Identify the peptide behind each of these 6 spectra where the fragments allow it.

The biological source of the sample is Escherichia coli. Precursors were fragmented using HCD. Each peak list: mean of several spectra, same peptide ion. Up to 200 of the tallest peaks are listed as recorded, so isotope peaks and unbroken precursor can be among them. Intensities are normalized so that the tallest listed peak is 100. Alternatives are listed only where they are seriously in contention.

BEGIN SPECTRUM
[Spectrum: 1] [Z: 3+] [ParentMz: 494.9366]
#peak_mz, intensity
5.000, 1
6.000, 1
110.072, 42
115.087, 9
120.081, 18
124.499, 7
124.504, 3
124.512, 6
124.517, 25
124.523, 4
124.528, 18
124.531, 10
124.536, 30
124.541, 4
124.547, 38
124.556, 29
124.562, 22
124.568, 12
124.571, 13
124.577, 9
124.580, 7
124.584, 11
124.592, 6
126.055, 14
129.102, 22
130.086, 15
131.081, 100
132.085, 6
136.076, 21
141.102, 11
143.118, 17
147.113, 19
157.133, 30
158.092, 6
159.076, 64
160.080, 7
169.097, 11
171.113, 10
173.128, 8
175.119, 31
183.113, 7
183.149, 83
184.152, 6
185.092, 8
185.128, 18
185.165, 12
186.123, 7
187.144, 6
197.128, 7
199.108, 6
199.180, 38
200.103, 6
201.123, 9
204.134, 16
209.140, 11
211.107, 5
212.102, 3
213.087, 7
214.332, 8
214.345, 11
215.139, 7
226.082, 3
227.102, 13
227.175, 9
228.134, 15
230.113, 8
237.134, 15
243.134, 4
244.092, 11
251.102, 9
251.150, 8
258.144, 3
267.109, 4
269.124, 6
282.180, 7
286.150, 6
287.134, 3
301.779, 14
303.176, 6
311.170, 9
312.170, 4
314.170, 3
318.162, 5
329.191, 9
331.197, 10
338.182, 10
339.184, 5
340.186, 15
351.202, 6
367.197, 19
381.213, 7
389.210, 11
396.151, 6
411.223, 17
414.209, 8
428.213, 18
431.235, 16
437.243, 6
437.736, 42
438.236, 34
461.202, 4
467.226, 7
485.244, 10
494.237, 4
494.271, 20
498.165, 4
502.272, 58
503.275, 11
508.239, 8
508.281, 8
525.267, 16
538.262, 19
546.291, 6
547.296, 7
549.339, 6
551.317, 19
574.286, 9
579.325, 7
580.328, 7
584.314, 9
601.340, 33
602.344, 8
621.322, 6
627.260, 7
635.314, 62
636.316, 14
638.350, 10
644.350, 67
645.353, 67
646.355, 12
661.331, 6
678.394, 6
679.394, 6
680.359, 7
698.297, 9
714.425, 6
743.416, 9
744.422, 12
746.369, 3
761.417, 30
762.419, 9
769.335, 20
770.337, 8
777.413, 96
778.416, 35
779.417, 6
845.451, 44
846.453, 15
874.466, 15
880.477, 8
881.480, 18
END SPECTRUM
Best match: ALENPLPLPAYER, very strong
PTMs: none
Protein's organism: Escherichia coli
Order not fixed by the main ion series: A1-L2, P7-L8, Y11-E12
Peaks accounted for: 136.076 (imm Y); 157.133 (a2); 158.092 (y1-NH3); 175.119 (y1); 185.128 (b2); 286.150 (y2-H2O); 287.134 (y2-NH3); 314.170 (b3); 318.162 (y5(2+)); 428.213 (b4); 467.226 (y3); 508.239 (b5-NH3); 525.267 (b5); 538.262 (y4); 621.322 (b6-NH3); 635.314 (y5); 636.316 (y5 13C); 638.350 (b6); 845.451 (y7); 846.453 (y7 13C)

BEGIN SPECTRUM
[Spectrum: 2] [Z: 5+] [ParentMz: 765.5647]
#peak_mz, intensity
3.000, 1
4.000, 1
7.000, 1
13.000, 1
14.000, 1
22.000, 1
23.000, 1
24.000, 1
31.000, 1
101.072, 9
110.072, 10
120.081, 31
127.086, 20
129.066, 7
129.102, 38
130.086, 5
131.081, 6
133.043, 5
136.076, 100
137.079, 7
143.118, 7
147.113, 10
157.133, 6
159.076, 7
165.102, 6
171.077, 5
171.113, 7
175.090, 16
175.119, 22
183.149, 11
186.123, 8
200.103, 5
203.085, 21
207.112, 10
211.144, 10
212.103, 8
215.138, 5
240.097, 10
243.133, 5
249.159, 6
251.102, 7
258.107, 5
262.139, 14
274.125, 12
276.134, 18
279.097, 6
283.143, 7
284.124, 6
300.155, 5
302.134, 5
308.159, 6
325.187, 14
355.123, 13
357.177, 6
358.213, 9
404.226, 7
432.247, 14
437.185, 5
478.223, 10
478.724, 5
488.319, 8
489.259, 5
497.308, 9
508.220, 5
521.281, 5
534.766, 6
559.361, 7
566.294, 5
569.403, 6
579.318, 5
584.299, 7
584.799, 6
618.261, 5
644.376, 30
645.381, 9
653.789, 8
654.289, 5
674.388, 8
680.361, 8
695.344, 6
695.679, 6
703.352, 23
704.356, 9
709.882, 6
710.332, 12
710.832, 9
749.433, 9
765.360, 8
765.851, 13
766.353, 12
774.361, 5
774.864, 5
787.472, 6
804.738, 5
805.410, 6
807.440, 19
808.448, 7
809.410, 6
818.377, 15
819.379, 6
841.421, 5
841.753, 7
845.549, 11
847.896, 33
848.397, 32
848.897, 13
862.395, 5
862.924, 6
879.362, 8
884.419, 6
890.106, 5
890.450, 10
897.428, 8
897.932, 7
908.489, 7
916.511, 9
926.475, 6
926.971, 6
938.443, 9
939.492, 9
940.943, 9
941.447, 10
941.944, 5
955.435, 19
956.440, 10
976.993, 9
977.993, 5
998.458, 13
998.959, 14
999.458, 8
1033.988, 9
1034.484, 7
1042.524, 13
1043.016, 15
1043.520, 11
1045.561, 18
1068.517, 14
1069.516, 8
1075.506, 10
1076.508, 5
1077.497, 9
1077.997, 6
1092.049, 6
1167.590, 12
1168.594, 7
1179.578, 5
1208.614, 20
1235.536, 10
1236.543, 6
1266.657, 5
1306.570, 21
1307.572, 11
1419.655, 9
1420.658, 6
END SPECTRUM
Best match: AMAYAQGADYLEQDLVMTKDDN(+0.98)LVVLHDHYLDR, weak; else AMAYAQGADYLEQ(+0.98)DLVMTKDDNLVVLHDHYLDR, very weak; else AMAYAQ(+0.98)GADYLEQDLVMTKDDNLVVLHDHYLDR, very weak
The doubt is over which residue is modified.
Protein's organism: Escherichia coli
Peaks accounted for (best match): 101.072 (imm Q); 110.072 (imm H); 136.076 (imm Y); 137.079 (imm Y 13C); 175.090 (a2); 175.119 (y1); 203.085 (b2); 274.125 (b3); 357.177 (internal QDL); 437.185 (b4); 478.223 (y7(2+)); 478.724 (y7(2+) 13C); 508.220 (b5); 534.766 (y8(2+)); 566.294 (y4); 584.299 (y9(2+)); 584.799 (y9(2+) 13C); 618.261 (b6-H2O); 703.352 (y5); 704.356 (y5 13C); 804.738 (y20(3+)); 805.410 (y13(2+)); 818.377 (y6); 819.379 (y6 13C); 862.924 (y14(2+)); 879.362 (b9); 955.435 (y7); 956.440 (y7 13C); 1033.988 (y17-H2O(2+)); 1034.484 (y17-H2O(2+) 13C); 1068.517 (y8); 1069.516 (y8 13C); 1167.590 (y9); 1168.594 (y9 13C); 1266.657 (y10)

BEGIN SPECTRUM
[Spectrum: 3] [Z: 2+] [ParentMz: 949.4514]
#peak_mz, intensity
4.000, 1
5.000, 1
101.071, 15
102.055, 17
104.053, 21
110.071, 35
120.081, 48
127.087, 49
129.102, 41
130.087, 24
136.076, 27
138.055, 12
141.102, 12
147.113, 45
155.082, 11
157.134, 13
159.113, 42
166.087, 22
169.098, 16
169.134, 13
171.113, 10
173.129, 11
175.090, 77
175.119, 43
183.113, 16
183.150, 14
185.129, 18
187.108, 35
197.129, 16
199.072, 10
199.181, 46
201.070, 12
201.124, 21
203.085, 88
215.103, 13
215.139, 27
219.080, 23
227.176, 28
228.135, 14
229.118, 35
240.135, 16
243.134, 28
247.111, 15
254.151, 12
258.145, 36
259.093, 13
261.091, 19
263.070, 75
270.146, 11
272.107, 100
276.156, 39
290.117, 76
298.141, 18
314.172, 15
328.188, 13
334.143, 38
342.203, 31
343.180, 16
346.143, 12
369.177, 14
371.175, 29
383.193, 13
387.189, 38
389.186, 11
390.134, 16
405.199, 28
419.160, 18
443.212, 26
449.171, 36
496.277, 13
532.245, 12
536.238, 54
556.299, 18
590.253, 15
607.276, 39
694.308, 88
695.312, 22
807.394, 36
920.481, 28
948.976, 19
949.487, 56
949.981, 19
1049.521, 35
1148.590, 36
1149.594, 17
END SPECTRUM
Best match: AMSVM(+15.99)DVVELISAMEEK, very strong
PTMs: oxidation on M5
Protein's organism: Escherichia coli
Order not fixed by the main ion series: A1-M2, M5-V7, A13-M14
Peaks accounted for: 102.055 (imm E); 104.053 (imm M); 129.102 (y1-H2O); 130.087 (y1-NH3); 147.113 (y1); 159.113 (internal SV-CO); 169.098 (internal SV-H2O); 173.129 (internal IS-CO); 175.090 (a2); 183.113 (internal IS-H2O); 187.108 (internal SV); 199.181 (internal LI-CO); 201.070 (internal MS-H2O); 201.124 (internal IS); 203.085 (b2); 215.103 (internal DV); 215.139 (internal EL-CO); 219.080 (internal MS); 227.176 (internal LI); 229.118 (internal VE); 243.134 (internal EL); 247.111 (internal VM(+15.99)); 258.145 (y2-H2O); 259.093 (internal EE); 261.091 (internal ME); 263.070 (internal M(+15.99)D); 272.107 (b3-H2O); 276.156 (y2); 290.117 (b3); 314.172 (internal DVV); 328.188 (internal VVE); 334.143 (internal SVM(+15.99)); 342.203 (internal VEL); 371.175 (b4-H2O); 387.189 (y3-H2O); 389.186 (b4); 390.134 (internal MEE); 405.199 (y3); 419.160 (internal SAME); 443.212 (internal DVVE); 449.171 (internal SVM(+15.99)D); 590.253 (y5-NH3); 607.276 (y5); 694.308 (y6); 695.312 (y6 13C); 807.394 (y7); 920.481 (y8); 1049.521 (y9); 1148.590 (y10); 1149.594 (y10 13C)

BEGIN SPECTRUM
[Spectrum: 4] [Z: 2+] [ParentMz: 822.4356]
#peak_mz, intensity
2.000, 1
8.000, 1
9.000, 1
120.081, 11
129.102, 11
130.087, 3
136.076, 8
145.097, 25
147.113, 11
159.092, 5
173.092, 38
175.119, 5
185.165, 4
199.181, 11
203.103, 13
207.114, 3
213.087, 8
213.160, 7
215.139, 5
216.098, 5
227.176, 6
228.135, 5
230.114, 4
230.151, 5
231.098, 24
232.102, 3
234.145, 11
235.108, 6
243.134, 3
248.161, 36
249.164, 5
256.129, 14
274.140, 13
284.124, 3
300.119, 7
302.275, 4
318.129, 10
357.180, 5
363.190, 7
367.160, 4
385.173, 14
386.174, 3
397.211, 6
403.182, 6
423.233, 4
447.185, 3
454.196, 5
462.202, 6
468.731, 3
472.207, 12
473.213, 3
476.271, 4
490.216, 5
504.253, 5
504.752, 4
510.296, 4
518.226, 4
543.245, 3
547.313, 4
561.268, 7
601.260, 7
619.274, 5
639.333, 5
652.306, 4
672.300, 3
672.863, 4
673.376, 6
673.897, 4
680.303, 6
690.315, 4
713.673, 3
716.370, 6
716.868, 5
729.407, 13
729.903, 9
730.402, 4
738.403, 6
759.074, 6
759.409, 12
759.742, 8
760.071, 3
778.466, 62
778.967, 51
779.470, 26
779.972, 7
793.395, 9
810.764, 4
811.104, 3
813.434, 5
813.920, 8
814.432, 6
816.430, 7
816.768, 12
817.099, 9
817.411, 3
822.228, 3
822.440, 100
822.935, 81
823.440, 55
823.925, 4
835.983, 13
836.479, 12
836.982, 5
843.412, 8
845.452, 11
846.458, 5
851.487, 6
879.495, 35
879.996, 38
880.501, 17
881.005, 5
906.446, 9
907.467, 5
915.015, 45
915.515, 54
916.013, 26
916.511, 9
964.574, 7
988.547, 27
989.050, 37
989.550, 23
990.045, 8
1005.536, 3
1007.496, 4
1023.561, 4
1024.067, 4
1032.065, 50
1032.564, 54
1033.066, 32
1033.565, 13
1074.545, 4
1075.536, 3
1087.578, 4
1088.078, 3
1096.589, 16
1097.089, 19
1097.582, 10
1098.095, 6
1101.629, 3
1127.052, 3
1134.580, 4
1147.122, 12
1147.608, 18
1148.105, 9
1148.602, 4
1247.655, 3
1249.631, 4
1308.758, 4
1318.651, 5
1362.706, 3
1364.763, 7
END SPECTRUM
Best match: ADINEHLIVELYSK, very strong
PTMs: none
Protein's organism: Escherichia coli
Order not fixed by the main ion series: A1-D2, N4-E5
Peaks accounted for: 129.102 (y1-H2O); 130.087 (y1-NH3); 136.076 (imm Y); 147.113 (y1); 234.145 (y2); 397.211 (y3); 510.296 (y4); 543.245 (b5); 639.333 (y5); 652.306 (a6); 672.863 (y11(2+)); 673.376 (y11(2+) 13C); 680.303 (b6); 729.407 (y12(2+)); 729.903 (y12(2+) 13C); 730.402 (y12(2+) 13C2); 738.403 (y6); 793.395 (b7); 813.434 (precursor-H2O(2+)); 813.920 (precursor-NH3(2+)); 814.432 (precursor-NH3(2+) 13C); 822.440 (precursor(2+)); 822.935 (precursor(2+) 13C); 823.440 (precursor(2+) 13C2); 851.487 (y7); 964.574 (y8); 1005.536 (b9); 1101.629 (y9); 1134.580 (b10); 1247.655 (b11)

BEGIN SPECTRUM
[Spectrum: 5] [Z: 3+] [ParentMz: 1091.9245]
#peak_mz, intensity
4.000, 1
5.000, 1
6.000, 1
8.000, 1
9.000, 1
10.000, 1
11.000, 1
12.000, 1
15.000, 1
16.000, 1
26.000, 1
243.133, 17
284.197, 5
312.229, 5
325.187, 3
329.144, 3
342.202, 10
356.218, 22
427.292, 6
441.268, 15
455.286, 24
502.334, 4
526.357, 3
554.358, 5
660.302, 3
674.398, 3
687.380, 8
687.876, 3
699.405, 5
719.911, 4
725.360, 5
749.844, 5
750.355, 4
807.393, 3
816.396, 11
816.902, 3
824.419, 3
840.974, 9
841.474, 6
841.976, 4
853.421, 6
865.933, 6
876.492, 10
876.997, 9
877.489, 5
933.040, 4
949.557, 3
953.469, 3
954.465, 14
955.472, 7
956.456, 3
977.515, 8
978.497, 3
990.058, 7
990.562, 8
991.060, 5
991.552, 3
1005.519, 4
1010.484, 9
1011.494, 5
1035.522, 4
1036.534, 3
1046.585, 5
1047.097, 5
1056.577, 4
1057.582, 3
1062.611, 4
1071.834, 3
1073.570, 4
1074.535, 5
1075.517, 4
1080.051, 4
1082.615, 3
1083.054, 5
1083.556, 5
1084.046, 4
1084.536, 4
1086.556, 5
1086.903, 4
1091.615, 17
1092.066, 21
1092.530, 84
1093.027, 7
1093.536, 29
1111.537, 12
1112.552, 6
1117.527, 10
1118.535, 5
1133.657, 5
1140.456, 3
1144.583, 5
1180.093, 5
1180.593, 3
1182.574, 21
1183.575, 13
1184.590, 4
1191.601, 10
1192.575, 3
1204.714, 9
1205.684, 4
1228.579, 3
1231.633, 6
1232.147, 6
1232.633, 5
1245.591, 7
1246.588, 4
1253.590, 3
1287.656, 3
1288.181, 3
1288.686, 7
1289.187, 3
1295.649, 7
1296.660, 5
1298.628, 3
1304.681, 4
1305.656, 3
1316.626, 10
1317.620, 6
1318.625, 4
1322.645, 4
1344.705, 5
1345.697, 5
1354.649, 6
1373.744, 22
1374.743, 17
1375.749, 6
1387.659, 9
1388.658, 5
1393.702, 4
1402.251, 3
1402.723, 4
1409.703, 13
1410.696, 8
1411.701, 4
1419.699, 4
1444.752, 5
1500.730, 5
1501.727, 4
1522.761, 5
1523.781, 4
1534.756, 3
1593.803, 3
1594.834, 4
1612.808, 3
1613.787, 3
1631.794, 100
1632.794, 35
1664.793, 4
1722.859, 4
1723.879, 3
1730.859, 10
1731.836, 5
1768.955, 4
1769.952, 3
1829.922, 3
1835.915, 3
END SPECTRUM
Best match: ALSSLNIIHIAAPHLEALNIATGETINFSSR, very strong
PTMs: none
Protein's organism: Escherichia coli
Order not fixed by the main ion series: A1-N6, P13-H14, T25-R31
Peaks accounted for: 699.405 (b7); 719.911 (b14(2+)); 807.393 (y7-NH3); 824.419 (y7); 840.974 (b16(2+)); 841.474 (b16(2+) 13C); 841.976 (b16(2+) 13C2); 853.421 (y16-NH3(2+)); 876.492 (b17(2+)); 876.997 (b17(2+) 13C); 877.489 (b17(2+) 13C2); 933.040 (b18(2+)); 949.557 (b9); 953.469 (y8); 978.497 (y18-NH3(2+)); 990.058 (b19(2+)); 990.562 (b19(2+) 13C); 991.060 (b19(2+) 13C2); 991.552 (b19(2+) 13C3); 1010.484 (y9); 1011.494 (y9 13C); 1035.522 (y19(2+)); 1046.585 (b20(2+)); 1047.097 (b20(2+) 13C); 1062.611 (b10); 1073.570 (b21-NH3(2+)); 1111.537 (y10); 1112.552 (y10 13C); 1133.657 (b11); 1182.574 (y11); 1183.575 (y11 13C); 1184.590 (y11 13C2); 1204.714 (b12); 1231.633 (y23(2+)); 1232.147 (y23(2+) 13C); 1232.633 (y23(2+) 13C2); 1288.181 (y24(2+)); 1288.686 (y24(2+) 13C); 1289.187 (y24(2+) 13C2); 1295.649 (y12); 1296.660 (y12 13C); 1344.705 (y25(2+)); 1409.703 (y13); 1410.696 (y13 13C); 1411.701 (y13 13C2); 1522.761 (y14); 1523.781 (y14 13C); 1593.803 (y15); 1722.859 (y16); 1723.879 (y16 13C); 1835.915 (y17)

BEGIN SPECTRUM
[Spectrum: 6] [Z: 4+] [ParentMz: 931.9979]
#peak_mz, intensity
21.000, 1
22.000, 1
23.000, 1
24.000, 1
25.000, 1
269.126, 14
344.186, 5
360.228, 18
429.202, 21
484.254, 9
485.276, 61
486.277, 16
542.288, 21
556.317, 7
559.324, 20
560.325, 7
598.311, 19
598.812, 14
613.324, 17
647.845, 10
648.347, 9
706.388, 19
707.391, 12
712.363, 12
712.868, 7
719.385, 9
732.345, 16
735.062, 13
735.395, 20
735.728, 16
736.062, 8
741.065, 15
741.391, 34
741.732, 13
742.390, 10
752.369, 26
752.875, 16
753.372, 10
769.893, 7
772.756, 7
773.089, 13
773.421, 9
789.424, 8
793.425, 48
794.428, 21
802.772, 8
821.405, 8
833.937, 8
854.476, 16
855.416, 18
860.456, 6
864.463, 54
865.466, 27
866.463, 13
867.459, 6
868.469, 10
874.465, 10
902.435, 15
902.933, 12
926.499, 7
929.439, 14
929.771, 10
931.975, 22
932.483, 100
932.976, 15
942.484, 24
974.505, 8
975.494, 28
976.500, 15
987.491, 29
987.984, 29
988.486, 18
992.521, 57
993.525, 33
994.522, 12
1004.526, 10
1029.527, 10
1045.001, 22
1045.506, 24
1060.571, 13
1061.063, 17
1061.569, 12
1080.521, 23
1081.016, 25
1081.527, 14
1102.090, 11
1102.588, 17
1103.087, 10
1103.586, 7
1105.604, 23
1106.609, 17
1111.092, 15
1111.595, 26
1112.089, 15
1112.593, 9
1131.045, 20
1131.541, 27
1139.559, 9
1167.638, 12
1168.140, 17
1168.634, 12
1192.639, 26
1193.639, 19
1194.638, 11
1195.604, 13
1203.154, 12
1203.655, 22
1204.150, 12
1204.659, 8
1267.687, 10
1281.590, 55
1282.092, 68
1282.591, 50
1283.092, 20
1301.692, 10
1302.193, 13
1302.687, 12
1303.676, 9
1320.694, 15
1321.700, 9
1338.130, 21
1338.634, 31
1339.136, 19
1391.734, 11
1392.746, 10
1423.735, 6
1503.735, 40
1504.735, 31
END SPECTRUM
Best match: AGIKDPHFTLDVENKPPFITIAQSIQASFAQGGVK, very strong
PTMs: none
Order not fixed by the main ion series: A1-D5, P6-H7, F8-T9, L10-D11, N14-I19, A30-Q31, G32-K35
Peaks accounted for: 360.228 (y4); 484.254 (b9(2+)); 485.276 (b5); 486.277 (b5 13C); 542.288 (y6-NH3); 556.317 (internal PPFIT); 559.324 (y6); 560.325 (y6 13C); 598.311 (b11(2+)); 598.812 (b11(2+) 13C); 647.845 (b12(2+)); 648.347 (b12(2+) 13C); 706.388 (y7); 707.391 (y7 13C); 712.363 (b13(2+)); 712.868 (b13(2+) 13C); 719.385 (b7); 741.065 (b20(3+)); 741.391 (b20(3+) 13C); 741.732 (b20(3+) 13C2); 793.425 (y8); 794.428 (y8 13C); 864.463 (y9); 865.466 (y9 13C); 866.463 (y9 13C2); 867.459 (y9 13C3); 974.505 (y10-H2O); 975.494 (y10-NH3); 976.500 (y10-NH3 13C); 992.521 (y10); 993.525 (y10 13C); 994.522 (y10 13C2); 1060.571 (b19(2+)); 1061.063 (b19(2+) 13C); 1061.569 (b19(2+) 13C2); 1102.090 (b20-H2O(2+)); 1102.588 (b20-NH3(2+)); 1103.087 (b20-NH3(2+) 13C); 1103.586 (b20-NH3(2+) 13C2); 1105.604 (y11); 1106.609 (y11 13C); 1111.092 (b20(2+)); 1111.595 (b20(2+) 13C); 1112.089 (b20(2+) 13C2); 1112.593 (b20(2+) 13C3); 1167.638 (b21(2+)); 1168.140 (b21(2+) 13C); 1168.634 (b21(2+) 13C2); 1192.639 (y12); 1193.639 (y12 13C); 1194.638 (y12 13C2); 1195.604 (b11); 1203.154 (b22(2+)); 1203.655 (b22(2+) 13C); 1204.150 (b22(2+) 13C2); 1204.659 (b22(2+) 13C3); 1301.692 (b24-H2O(2+)); 1302.193 (b24-H2O(2+) 13C); 1302.687 (b24-H2O(2+) 13C2); 1320.694 (y13); 1321.700 (y13 13C); 1391.734 (y14); 1392.746 (y14 13C); 1423.735 (b13)